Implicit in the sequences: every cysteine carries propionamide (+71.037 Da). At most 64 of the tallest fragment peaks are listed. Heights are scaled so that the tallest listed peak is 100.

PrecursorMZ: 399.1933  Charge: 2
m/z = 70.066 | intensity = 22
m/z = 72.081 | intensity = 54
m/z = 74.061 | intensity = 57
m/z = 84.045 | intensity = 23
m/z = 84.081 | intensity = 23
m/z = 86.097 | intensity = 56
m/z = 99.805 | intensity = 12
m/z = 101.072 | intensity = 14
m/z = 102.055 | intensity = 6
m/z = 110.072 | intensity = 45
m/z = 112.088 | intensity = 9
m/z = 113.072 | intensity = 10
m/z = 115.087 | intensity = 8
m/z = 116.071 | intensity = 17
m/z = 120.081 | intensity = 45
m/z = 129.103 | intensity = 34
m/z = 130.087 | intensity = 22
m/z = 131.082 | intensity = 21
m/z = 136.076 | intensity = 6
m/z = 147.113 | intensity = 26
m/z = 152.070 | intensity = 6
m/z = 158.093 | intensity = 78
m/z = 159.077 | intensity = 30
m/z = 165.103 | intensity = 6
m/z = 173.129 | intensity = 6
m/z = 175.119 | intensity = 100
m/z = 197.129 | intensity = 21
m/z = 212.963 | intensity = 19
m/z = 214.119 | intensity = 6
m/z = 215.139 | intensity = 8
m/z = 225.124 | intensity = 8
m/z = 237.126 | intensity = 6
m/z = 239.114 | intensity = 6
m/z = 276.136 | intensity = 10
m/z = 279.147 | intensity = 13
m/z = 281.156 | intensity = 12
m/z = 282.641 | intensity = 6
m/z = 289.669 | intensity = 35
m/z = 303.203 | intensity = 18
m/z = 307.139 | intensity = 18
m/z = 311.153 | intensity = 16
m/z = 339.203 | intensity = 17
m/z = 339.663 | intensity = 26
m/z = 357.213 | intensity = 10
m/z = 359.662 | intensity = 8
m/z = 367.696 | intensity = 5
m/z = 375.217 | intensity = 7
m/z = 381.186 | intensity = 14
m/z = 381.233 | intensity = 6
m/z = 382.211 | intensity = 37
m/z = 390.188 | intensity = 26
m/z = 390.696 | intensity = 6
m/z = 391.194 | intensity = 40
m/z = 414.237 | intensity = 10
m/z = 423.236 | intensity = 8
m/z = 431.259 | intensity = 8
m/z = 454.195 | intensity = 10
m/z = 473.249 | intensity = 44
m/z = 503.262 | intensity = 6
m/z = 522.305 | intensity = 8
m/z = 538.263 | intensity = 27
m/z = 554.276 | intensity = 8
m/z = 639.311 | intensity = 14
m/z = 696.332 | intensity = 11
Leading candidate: TGTFSER (almost certain, 98%)
Modified residues: none
Theoretical neutral mass: 796.3715 Da
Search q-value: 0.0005
Protein match: RAB43, member RAS onco family (RAB43, A0A3Q1M591)
Protein positions: 38-44
Order not fixed by the main ion series: S5-E6
Marked peaks: y1 175.119, y1-NH3 158.093, a1 74.061, imm F 120.081, y3 391.194, b2 159.077, y4 538.263, y6-H2O++ 339.663, precursor-H2O++ 390.188, imm E-H2O 84.045, a2 131.082, y5-H2O++ 311.153, y5 639.311, y6 696.332, imm R-NH3 112.088, imm E 102.055

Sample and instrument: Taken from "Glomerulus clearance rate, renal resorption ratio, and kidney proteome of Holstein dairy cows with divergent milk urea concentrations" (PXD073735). The biological material was derived from Bos taurus. Sample details: strain: German Holstein; material: kidney cortex and medulla; medium: total mixed ration, 15% crude protein. Protein cleavage by trypsin. Instrument: Q Exactive HF.